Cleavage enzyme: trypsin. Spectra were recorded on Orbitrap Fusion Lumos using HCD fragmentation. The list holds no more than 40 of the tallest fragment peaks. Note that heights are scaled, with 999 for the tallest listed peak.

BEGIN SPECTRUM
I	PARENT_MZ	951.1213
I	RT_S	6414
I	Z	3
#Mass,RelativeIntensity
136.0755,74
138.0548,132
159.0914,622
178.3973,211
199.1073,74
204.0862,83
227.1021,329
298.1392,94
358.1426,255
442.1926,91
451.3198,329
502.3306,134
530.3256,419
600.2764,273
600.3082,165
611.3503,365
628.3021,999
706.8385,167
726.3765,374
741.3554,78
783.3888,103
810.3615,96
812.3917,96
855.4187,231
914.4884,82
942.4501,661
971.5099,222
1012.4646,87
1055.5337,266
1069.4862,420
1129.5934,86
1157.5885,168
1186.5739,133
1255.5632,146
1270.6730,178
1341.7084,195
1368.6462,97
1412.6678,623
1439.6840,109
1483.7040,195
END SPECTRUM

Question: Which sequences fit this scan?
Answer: {"(tmtpro)-S(ph)GVPGTEGWIAPEMLSEDC(cam)K(tmtpro)": "near certain"}

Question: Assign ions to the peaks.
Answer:
- y1, 451.3198
- y2, 611.3503
- y3, 726.3765
- y4, 855.4187
- y5, 942.4501
- y6, 1055.5337
- y7, 1186.5739
- y9, 1412.6678
- y9^2+, 706.8385
- y10, 1483.7040
- b3, 628.3021
- b7, 1012.4646
- b8, 1069.4862
- b9, 1255.5632
- b10, 1368.6462
- b11, 1439.6840
- b3-98, 530.3256
- b7-98, 914.4884
- b8-98, 971.5099
- b9-98, 1157.5885
- b10-98, 1270.6730
- b11-98, 1341.7084
- a3, 600.3082
- int PE-28, 199.1073
- int PE, 227.1021
- int APE, 298.1392
- int PEM, 358.1426
- int PGTEG, 442.1926
- imm. W, 159.0914